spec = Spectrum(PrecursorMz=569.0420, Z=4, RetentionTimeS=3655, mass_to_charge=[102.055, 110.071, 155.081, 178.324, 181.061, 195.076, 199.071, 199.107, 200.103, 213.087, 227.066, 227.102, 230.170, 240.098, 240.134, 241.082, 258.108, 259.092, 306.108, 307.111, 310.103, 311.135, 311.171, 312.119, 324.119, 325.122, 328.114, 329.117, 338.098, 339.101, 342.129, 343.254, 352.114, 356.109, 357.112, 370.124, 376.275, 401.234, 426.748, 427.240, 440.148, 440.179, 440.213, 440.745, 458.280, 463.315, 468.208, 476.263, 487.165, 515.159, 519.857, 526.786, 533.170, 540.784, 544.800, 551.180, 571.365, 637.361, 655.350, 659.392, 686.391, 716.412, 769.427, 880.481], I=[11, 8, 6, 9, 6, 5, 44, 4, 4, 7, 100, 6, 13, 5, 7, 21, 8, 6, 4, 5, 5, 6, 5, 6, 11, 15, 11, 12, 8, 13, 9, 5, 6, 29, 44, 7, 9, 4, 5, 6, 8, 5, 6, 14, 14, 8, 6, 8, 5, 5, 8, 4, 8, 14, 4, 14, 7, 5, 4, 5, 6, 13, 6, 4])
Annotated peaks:
376.28: y1 +K(tmt)
659.39: y4 +PEG
716.41: y5 +G
427.24: y6^2 +H
655.35: y10^2
343.25: b1 +(tmt)-L
458.28: b2 +D
571.37: b3 +I
686.39: b4 +D
769.43: b5-H3PO4
102.06: immonium E
110.07: immonium H
230.17: tag ion
Matches: {"(tmt)-LDIDT(ph)PDIDIHGPEGK(tmt)": 0.90}
Share of listed intensity explained: 16%
Bonds covered: 9 of 15
Protein's organism: Mus musculus
Stretches of unproven order: T5-P6, D7-I10, P13-G15

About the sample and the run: Organism: Mus musculus. Sample details: strain: C57BL/6J; material: quadriceps muscle; extract: TiO2 phosphopeptide enrichment (acetyl-lysine flow-through); sex: female; mixed groups: young, aged, aged + Corylin, pooled reference. The peptides come from proteins digested with trypsin. Acquisition was done on Orbitrap Fusion Lumos.